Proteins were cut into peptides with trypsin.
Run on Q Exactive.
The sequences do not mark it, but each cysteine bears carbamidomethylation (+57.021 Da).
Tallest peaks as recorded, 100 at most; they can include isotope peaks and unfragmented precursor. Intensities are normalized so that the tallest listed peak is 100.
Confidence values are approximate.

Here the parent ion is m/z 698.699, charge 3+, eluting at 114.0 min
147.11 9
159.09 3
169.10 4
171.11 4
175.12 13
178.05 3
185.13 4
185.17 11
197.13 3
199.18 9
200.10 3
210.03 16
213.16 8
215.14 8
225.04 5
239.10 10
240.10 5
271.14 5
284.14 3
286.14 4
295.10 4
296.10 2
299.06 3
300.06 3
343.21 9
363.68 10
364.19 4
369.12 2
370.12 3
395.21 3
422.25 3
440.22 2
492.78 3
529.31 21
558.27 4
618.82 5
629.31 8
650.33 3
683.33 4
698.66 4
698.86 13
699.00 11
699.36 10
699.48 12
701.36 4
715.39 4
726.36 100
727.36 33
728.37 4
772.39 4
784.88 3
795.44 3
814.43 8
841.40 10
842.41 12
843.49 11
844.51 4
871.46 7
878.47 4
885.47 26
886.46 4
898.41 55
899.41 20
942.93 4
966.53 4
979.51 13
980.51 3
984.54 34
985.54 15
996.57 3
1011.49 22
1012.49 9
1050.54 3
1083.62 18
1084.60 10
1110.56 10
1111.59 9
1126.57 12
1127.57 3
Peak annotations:
m/z 169.10: internal PA
m/z 171.11: internal AV
m/z 175.12: y(1)
m/z 185.13: internal LA
m/z 185.17: internal VL-CO
m/z 197.13: internal TL-H2O
m/z 213.16: internal VL
m/z 215.14: internal TL
m/z 286.14: internal LGD
m/z 363.68: y(6)^2+
m/z 364.19: y(6)^2+ M+1
m/z 395.21: y(3)
m/z 492.78: b(10)^2+
m/z 558.27: y(4)
m/z 629.31: y(5)
m/z 726.36: y(6)
m/z 727.36: y(6) M+1
m/z 728.37: y(6) M+2
m/z 814.43: b(8)
m/z 885.47: b(9)
m/z 886.46: b(9) M+1
m/z 898.41: y(8)
m/z 899.41: y(8) M+1
m/z 966.53: b(10)-H2O
m/z 984.54: b(10)
m/z 985.54: b(10) M+1
m/z 1011.49: y(9)
m/z 1012.49: y(9) M+1
m/z 1083.62: b(11)
m/z 1110.56: y(10)
Hits:
  LKDGGETLAVVLGDPAYYGR | 99%
Mods: none; Elemental formula: C94H148N24O30; Monoisotopic mass: 2093.0793 Da; Matched intensity: 59%